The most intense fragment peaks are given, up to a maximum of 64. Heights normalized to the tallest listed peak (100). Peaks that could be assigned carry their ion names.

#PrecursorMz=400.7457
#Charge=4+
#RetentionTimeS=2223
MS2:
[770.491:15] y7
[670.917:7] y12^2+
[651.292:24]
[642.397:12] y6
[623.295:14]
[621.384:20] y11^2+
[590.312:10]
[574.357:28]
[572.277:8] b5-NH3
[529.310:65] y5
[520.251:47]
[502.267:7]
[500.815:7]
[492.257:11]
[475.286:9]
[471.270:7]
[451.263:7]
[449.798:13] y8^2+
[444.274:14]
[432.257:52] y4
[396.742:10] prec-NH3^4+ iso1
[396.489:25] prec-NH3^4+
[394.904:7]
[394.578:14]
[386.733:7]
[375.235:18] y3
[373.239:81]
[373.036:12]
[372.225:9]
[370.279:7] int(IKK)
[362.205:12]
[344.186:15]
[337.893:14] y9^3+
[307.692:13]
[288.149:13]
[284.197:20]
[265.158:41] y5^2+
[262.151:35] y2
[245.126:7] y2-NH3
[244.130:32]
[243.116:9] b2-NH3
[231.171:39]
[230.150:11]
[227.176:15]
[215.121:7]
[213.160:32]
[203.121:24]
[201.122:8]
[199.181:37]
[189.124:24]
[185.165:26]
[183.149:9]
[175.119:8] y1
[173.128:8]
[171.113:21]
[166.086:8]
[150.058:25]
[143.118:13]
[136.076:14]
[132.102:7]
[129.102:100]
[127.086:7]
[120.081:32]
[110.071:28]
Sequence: KMVTEIKKIPGISR [confident, 99%]
Modified residues: none | Monoisotopic mass: 1598.9542 Da | Mass error: -0.3 ppm | Share of listed intensity explained: 29% | Bonds covered: 11 of 13 | Protein's organism: Homo sapiens | Neutral mass: 1598.954 Da | Residues the ladder does not order: K1-M2, T4-E5

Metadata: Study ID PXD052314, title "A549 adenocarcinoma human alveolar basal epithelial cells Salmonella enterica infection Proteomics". Species listed for the study: Escherichia coli and Homo sapiens. Sample conditions: strain: A549; material: cells. No protease was used to prepare these peptides. Instrument: Orbitrap Exploris 480, HCD.